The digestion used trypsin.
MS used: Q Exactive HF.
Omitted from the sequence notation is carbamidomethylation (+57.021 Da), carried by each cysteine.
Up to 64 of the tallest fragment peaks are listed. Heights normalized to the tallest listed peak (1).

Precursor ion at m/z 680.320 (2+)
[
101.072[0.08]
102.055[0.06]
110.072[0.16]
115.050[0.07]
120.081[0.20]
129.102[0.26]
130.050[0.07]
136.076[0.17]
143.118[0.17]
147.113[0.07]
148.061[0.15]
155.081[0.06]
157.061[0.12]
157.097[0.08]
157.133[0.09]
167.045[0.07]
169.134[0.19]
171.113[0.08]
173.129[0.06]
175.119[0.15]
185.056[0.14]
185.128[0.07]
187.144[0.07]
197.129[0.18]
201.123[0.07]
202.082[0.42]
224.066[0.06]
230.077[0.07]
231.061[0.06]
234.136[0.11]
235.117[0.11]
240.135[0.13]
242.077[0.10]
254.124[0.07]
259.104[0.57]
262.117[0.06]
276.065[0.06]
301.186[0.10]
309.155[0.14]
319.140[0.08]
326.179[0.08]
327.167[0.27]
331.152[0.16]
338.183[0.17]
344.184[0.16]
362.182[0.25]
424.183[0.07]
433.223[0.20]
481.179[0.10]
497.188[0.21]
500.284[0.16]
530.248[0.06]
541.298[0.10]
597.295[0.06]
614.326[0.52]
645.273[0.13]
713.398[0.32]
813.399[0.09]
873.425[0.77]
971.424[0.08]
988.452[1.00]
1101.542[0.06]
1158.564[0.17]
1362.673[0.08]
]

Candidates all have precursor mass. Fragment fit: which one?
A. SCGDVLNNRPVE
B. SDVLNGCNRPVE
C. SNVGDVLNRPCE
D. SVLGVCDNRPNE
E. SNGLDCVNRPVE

SNGLDCVNRPVE, candidate E.

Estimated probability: 0.99
Peak assignments: y8 at 988.452, y7 at 873.425, b3 at 259.104, y5 at 614.326, b2 at 202.082, y6 at 713.398, int(PV-CO) at 169.134, int(PV) at 197.129, y10 at 1158.564, int(GL-CO) at 143.118, y3 at 344.184, y4 at 500.284, y1 at 148.061, b2-NH3 at 185.056, b3-NH3 at 242.077, y8-NH3 at 971.424, int(GL) at 171.113, y1-H2O at 130.050, y9 at 1101.542, int(CVNR) at 530.248, y5-NH3 at 597.295, int(DC) at 276.065, Imm-E at 102.055